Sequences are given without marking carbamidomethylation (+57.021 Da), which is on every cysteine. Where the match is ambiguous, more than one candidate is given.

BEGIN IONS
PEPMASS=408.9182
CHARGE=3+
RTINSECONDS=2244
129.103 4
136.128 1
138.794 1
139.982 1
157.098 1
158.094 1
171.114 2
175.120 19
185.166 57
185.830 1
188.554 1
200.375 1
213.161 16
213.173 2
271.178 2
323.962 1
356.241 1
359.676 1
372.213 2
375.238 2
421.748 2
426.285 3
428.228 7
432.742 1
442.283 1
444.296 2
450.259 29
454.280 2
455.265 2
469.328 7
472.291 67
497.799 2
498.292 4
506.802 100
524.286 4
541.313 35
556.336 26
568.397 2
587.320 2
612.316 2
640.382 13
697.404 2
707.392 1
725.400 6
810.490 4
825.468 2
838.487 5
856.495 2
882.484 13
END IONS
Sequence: LVIGVRDPSLR (0.99)
Monoisotopic mass: 1223.7350 Da | Precursor error: -1.8 ppm | Explained intensity: 79% | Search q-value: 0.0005 | Observed mass: 1223.733 Da | Stretches of unproven order: S9-L10
Fragment annotation: 506.802 y9 2+, 472.291 y4, 185.166 a2, 450.259 y8 2+, 556.336 y10 2+, 175.120 y1, 213.161 b2, 882.484 y8-NH3, 428.228 internal GVRD, 498.292 y9-NH3 2+, 129.103 internal GV-CO, 426.285 internal IGVR, 455.265 y4-NH3, 171.114 internal IG, 497.799 y9-H2O 2+, 587.320 y5, 271.178 y2-NH3, 454.280 y4-H2O, 825.468 y7-NH3, 421.748 y7 2+, 372.213 y6 2+, 375.238 y3, 158.094 y1-NH3, 157.098 internal GV

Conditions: Cleavage enzyme: trypsin. MS/MS on Orbitrap Exploris 480, fragmentation by HCD.